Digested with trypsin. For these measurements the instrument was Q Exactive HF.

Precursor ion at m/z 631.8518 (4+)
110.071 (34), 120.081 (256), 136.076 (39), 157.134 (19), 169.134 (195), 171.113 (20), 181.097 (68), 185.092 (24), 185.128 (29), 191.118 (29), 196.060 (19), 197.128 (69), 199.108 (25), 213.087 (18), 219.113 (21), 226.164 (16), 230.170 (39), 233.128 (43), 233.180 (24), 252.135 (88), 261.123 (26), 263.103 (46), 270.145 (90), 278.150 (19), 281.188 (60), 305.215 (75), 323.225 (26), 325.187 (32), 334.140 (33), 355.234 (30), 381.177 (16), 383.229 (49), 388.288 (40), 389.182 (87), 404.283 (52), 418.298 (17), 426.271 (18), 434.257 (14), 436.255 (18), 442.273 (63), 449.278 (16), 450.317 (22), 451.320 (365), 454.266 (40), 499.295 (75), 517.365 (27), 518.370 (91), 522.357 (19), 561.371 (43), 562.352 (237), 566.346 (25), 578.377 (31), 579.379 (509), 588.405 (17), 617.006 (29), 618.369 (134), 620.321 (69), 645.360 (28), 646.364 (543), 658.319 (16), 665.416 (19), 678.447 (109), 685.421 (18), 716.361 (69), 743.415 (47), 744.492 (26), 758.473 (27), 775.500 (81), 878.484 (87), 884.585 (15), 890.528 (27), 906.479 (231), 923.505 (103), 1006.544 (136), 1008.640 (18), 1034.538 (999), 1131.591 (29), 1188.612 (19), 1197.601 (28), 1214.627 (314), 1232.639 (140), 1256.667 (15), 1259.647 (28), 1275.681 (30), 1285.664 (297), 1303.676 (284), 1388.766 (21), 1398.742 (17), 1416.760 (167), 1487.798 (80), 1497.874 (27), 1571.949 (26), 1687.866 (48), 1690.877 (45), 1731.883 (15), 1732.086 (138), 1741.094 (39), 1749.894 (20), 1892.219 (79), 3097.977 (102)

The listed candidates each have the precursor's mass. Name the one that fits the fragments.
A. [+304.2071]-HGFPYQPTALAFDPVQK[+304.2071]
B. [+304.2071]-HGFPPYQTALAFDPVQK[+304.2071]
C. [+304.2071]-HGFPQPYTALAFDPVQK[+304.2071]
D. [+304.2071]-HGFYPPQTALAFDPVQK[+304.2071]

Result: A, [+304.2071]-HGFPYQPTALAFDPVQK[+304.2071].

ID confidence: 99%
Assigned peaks: b6 1034.538; b3 646.364; y2 579.379; y1 451.320; b8-H2O 1214.627; b9-H2O 1285.664; b9 1303.676; immonium F 120.081; y2-NH3 562.352; b5 906.479; PV-CO internal 169.134; b10 1416.760; b8 1232.639; a6 1006.544; a3 618.369; y3 678.447; PTA internal 270.145; PTA-H2O internal 252.135; a5 878.484; PYQ internal 389.182; y4 775.500; b11 1487.798; b2 499.295; whole tag 305.215; PV internal 197.128; PT-H2O internal 181.097; b1 442.273; PTAL internal 383.229; b4 743.415; FD internal 263.103; y2-H2O 561.371; PY-CO internal 233.128; PTALA internal 454.266; immonium Y 136.076; immonium H 110.071; AFD internal 334.140; PVQ internal 325.187; a9 1275.681; AL internal 185.128; AF-CO internal 191.118; b7 1131.591; y4-NH3 758.473; y5 890.528; PY internal 261.123; PT internal 199.108; DP-CO internal 185.092; AF internal 219.113; a10 1388.766; b13 1749.894; PT-CO internal 171.113; AL-CO internal 157.134; DP internal 213.087; b10-H2O 1398.742; PYQPTA internal 658.319; y1++ 226.164; b13-H2O 1731.883